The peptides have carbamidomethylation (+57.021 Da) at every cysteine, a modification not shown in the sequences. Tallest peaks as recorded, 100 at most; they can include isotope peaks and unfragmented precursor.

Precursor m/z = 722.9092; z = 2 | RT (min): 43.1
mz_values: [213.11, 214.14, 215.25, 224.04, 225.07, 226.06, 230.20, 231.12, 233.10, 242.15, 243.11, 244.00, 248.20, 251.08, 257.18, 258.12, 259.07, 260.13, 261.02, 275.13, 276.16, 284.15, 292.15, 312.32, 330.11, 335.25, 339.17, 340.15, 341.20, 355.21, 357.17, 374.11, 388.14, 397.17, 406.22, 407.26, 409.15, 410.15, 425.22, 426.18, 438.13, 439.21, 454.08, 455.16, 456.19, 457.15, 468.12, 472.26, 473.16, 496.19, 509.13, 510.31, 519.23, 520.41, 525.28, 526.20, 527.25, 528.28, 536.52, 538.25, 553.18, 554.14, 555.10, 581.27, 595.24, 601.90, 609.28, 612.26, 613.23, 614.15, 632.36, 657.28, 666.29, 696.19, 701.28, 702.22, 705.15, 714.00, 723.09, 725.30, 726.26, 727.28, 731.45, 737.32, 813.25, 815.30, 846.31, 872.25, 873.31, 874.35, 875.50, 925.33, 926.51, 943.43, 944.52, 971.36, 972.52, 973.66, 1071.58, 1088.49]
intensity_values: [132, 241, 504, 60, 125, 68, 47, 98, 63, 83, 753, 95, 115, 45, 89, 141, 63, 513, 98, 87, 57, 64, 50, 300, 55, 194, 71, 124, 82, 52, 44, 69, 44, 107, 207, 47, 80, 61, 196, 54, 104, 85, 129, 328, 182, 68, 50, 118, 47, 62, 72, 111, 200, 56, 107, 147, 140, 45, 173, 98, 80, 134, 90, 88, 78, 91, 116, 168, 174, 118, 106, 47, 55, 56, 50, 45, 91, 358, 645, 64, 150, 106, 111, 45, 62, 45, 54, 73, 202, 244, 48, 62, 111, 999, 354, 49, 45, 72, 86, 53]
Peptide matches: {"LEMKPDVILASTK": "99%"}
PTMs: none
Molecular formula: C64H113N15O20S
Calculated mass: 1443.8007 Da
Mass error: +2.2 ppm
Explained intensity: 39%
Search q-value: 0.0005
Protein match: Iron-uptake system-binding protein (feuA, P40409)
Protein positions: 112-124
Species: Bacillus subtilis
Measured neutral mass: 1443.804 Da
Interpreted peaks:
| m/z | ion |
|---|---|
| 943.43 | y9 |
| 243.11 | b2 |
| 215.25 | a2 |
| 714.00 | precursor-H2O++ |
| 944.52 | y9 isotope |
| 406.22 | y4 |
| 519.23 | y5 |
| 335.25 | y3 |
| 536.52 | y10++ |
| 225.07 | b2-H2O |
| 472.26 | y9++ |
| 248.20 | y2 |
| 731.45 | y7 |
| 926.51 | b8 |
| 632.36 | y6 |
| 231.12 | y2-NH3 |
| 601.90 | y11++ |
| 581.27 | b5-H2O |
| 1071.58 | y10 |
| 374.11 | b3 |
| 813.25 | b7 |
| 520.41 | y5 isotope |
| 696.19 | b6-H2O |
| 846.31 | y8 |
| 407.26 | y4 isotope |
| 388.14 | y4-H2O |

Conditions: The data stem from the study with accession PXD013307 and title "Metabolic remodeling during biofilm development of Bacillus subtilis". Sample source (organism): Bacillus subtilis subsp. subtilis NCIB 3610 = ATCC 6051 = DSM 10. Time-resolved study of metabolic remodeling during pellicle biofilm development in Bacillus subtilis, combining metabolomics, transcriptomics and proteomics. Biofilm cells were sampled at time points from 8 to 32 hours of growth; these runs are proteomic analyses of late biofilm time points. Experimental condition: strain: NCIB 3610; material: pellicle biofilm cells; time: 32 h. Protease: trypsin. The experiment used HCD for fragmentation. The fragment scans are low resolution (about ±0.5 m/z).